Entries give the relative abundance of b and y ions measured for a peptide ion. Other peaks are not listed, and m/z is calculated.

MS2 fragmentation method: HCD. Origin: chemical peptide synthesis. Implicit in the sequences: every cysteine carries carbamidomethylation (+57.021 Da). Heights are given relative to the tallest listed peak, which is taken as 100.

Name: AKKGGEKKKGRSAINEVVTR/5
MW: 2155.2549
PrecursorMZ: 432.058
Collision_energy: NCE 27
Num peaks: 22
175.119 10 y1
188.121 4 y3++
200.139 6 b2
237.655 1 y4++
276.167 24 y2
328.234 1 b3
375.235 96 y3
414.259 2 b8++
442.937 1 b13+++
474.303 11 y4
478.306 1 b9++
480.632 7 b14+++
518.646 51 b15+++
561.660 100 b16+++
571.320 2 b6
594.683 4 b17+++
603.346 2 y5
628.383 1 b12++
699.415 1 b7
720.444 2 b14++
777.465 4 b15++
841.987 4 b16++

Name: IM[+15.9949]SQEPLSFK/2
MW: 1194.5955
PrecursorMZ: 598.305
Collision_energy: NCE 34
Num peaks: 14
147.113 40 y1
261.127 44 b2
294.181 22 y2
348.159 8 b3
381.213 44 y3
468.245 3 y8++
494.297 6 y4
541.763 10 y9++
591.350 100 y5
605.260 9 b5
720.393 22 y6
848.451 13 y7
935.483 98 y8
1082.519 11 y9

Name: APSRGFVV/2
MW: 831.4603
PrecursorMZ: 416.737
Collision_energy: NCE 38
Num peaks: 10
118.086 76 y1
169.097 10 b2
217.155 13 y2
412.230 14 b4
469.252 28 b5
577.346 5 y5
616.320 100 b6
664.378 68 y6
715.389 18 b7
761.430 51 y7

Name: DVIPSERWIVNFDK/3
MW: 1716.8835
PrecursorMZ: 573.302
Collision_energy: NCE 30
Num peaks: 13
147.113 11 y1
215.103 25 b2
262.140 4 y2
328.187 4 b3
409.208 4 y3
523.251 5 y4
603.817 1 y9++
622.320 3 y5
647.333 6 y10++
695.859 100 y11++
735.404 1 y6
752.401 24 y12++
983.495 1 b8

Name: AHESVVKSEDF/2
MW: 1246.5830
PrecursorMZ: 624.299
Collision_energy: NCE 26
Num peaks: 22
166.086 6 y1
209.103 100 b2
281.113 15 y2
338.146 45 b3
410.156 2 y3
419.725 1 b8++
425.178 11 b4
484.246 15 b9++
497.188 5 y4
524.246 18 b5
541.759 59 b10++
588.780 51 y10++
623.315 23 b6
625.283 27 y5
724.351 25 y6
751.410 7 b7
823.420 9 y7
838.442 3 b8
910.452 47 y8
967.484 7 b9
1039.494 84 y9
1082.511 5 b10

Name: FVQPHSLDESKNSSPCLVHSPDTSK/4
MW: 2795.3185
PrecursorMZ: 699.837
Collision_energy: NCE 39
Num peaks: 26
147.113 49 y1
168.100 5 y3++
234.145 32 y2
247.144 5 b2
335.193 58 y3
375.203 9 b3
386.185 18 y7++
435.719 4 y8++
450.219 15 y4
547.272 100 y5
572.277 4 y10++
609.314 5 b5
620.803 31 y11++
634.304 80 y6
664.319 7 y12++
735.355 3 b13++
764.857 4 y14++
771.363 66 y7
870.432 24 y8
983.516 10 y9
994.455 4 y18++
1094.513 7 y20++
1143.546 6 y10
1240.599 21 y11
1327.631 7 y12
1414.663 5 y13

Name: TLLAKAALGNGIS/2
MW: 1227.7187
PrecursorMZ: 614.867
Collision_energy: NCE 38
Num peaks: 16
106.050 7 y1
215.139 100 b2
219.134 10 y2
328.223 28 b3
399.260 12 b4
505.803 6 b11++
527.355 4 b5
560.304 2 y6
598.392 17 b6
669.429 17 b7
782.513 9 b8
830.473 4 y9
839.535 7 b9
901.510 5 y10
1010.599 18 b11
1014.594 4 y11

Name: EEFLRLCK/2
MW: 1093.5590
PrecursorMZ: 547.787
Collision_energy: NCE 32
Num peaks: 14
147.113 83 y1
259.092 47 b2
307.143 36 y2
406.161 9 b3
418.744 63 y6++
420.228 11 y3
483.266 31 y7++
576.329 39 y4
675.346 17 b5
689.413 50 y5
788.430 10 b6
836.481 100 y6
948.461 28 b7
965.524 16 y7